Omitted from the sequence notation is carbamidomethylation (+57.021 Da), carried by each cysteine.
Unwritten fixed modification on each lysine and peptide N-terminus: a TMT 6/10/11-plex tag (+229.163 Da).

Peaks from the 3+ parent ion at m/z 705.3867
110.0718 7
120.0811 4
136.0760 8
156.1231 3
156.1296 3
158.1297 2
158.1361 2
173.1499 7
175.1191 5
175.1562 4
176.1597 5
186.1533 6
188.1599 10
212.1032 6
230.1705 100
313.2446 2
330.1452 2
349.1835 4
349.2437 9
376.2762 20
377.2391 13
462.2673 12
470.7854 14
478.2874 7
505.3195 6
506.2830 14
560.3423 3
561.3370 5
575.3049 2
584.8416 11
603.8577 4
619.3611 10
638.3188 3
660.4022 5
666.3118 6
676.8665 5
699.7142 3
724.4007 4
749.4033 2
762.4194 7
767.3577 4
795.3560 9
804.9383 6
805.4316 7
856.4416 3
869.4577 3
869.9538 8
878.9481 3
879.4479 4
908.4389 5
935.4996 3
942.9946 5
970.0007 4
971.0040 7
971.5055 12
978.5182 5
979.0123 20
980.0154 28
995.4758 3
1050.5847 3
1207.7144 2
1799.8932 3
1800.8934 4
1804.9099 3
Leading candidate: FECEISKE[Methyl]NEK (0.90)
PTMs: methylation on E8; Formula: C84[13C]12H155N18[15N]3O29S; Calculated monoisotopic mass: 2113.1334 Da; Mass error: +2.3 ppm; Bonds covered: 10 of 10; Source protein: Titin (Ttn, A2ASS6); Protein positions: 14182-14192; Species: Mus musculus; Precursor neutral mass: 2113.138 Da
Fragment assignments: intact tag 230.1705; y1 376.2762; b2 506.2830; b1 377.2391; y3 619.3611; a1 349.2437; b4 795.3560; y4 762.4194; a2 478.2874; y9 2+ 804.9383; y2 505.3195; b3 666.3118; y7 2+ 660.4022; b7 2+ 676.8665; b5 908.4389; y6 2+ 603.8577; a4 767.3577; imm F 120.0811; y10 2+ 869.4577; p-NH3 3+ 699.7142; a3 638.3188; y5 2+ 560.3423; b6 995.4758

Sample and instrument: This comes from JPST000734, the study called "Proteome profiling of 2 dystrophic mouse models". The sample derives from Mus musculus. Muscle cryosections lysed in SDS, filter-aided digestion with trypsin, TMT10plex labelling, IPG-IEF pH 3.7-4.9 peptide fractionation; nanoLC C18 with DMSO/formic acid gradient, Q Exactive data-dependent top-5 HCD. Experimental condition: strain: C57BL/6 background; material: tibialis anterior muscle; health: mixed: healthy and Duchenne muscular dystrophy models; time: 16 weeks of age; multiplexed genotypes: wild type, mdx, mdx52 (3 mice each); fraction: IEF fraction 71. Digestion protease: trypsin. The measurements used Q Exactive as the mass spectrometer and HCD for fragmentation.